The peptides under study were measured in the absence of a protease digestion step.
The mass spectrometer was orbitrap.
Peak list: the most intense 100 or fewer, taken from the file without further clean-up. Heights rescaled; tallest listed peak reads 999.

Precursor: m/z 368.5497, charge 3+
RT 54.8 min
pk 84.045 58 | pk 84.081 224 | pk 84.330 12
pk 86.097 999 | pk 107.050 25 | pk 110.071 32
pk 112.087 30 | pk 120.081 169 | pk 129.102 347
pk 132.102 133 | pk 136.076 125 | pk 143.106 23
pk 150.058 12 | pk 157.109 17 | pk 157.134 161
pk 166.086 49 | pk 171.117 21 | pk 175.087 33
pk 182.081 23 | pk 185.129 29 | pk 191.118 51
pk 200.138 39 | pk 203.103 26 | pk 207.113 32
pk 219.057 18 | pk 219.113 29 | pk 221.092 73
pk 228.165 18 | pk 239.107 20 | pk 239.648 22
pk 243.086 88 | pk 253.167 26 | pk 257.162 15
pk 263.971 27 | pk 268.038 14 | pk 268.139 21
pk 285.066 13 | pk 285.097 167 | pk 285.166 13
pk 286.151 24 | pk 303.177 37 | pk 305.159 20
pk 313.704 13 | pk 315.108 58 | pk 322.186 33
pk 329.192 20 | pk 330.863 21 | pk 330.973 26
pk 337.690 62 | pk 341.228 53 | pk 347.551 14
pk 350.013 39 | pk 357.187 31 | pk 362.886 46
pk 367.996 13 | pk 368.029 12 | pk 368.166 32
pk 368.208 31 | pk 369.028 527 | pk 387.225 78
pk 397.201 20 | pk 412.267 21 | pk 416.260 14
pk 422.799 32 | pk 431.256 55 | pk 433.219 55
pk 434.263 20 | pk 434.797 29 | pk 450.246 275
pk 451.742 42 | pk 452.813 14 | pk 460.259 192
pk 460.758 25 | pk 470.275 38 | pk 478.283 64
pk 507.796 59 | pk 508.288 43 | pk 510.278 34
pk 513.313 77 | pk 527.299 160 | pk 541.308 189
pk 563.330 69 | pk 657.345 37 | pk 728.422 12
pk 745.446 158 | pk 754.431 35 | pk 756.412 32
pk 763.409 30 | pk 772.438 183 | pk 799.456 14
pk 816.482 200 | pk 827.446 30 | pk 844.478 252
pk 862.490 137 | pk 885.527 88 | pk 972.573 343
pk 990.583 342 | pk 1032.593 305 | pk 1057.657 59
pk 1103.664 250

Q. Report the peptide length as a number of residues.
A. Length: 9 residues.

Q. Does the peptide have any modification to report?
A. None.

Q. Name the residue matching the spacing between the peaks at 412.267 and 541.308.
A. The difference is 129.041, which corresponds to glutamate (E), residue mass 129.043.

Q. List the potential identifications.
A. AIRAEIQRF [high]

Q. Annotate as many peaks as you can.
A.
m/z 166.086: y1+
m/z 322.186: y2+
m/z 450.246: y3+
m/z 563.330: y4+
m/z 763.409: y6+
m/z 460.259: y7++
m/z 1032.593: y8+
m/z 185.129: b2+
m/z 341.228: b3+
m/z 171.117: b3++
m/z 412.267: b4+
m/z 541.308: b5+
m/z 305.159: y2-NH3+
m/z 433.219: y3-NH3+
m/z 451.742: y7-NH3++
m/z 507.796: y8-H2O++
m/z 508.288: y8-NH3++
m/z 157.134: a2+
m/z 513.313: a5+
m/z 357.187: internal RAE
m/z 470.275: internal IRAE
m/z 84.045: imm. E-H2O
m/z 86.097: imm. L/I
m/z 112.087: imm. R-NH3
m/z 120.081: imm. F
m/z 460.758: y7++ iso1